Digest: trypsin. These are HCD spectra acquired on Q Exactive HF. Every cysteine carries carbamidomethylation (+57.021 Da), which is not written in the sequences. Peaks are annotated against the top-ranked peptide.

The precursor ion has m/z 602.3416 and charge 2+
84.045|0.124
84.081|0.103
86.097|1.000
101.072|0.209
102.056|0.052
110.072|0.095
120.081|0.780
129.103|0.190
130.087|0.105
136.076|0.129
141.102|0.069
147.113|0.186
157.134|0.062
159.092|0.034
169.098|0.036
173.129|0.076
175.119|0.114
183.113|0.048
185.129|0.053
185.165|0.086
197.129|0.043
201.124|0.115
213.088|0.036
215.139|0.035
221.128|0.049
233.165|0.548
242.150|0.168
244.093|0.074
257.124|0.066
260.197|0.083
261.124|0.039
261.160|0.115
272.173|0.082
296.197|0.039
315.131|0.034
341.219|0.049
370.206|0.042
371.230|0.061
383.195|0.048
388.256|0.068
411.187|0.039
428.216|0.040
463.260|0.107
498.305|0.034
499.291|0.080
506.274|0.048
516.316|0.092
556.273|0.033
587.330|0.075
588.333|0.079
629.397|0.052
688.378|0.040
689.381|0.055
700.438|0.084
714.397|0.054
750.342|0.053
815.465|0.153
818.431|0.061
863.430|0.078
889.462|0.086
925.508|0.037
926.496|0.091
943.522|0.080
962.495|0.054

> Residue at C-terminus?
K = lysine.

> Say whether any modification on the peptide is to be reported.
Yes. Modification entry: deamidation on N4.

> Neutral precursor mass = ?
The expression (m/z − 1.00728) × 2 evaluates to 1202.669 Da.

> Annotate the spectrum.
147.113 y1 +K, 260.197 y2 +L, 388.256 y3 +Q, 516.316 y4 +Q, 629.397 y5 +I, 700.438 y6 +A, 815.465 y7 +N[+0.9840], 943.522 y8 +Q, 261.160 b2 +FL, 129.103 y1-H2O, 130.087 y1-NH3, 371.230 y3-NH3, 498.305 y4-H2O, 499.291 y4-NH3, 926.496 y8-NH3, 233.165 a2, 157.134 AI-CO internal, 185.129 AI internal, 242.150 LQ internal, 244.093 QN[+0.9840] internal, 257.124 QQ internal, 315.131 QN[+0.9840]A internal, 370.206 IQQ internal, 428.216 LQN[+0.9840]A internal, 84.045 imm. Q-NH3, 84.081 imm. K-NH3, 86.097 imm. L/I, 101.072 imm. Q, 120.081 imm. F

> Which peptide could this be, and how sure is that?
FLQN[+0.9840]AIQQLK
Estimated confidence: very strong

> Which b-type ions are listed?
b2.

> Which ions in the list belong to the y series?
y1, y2, y3, y4, y5, y6, y7 and y8.

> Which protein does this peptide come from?
ATP synthase F(0) complex subunit B1, mitochondrial (asb-1, Q20053, Caenorhabditis elegans), residues 288 to 297.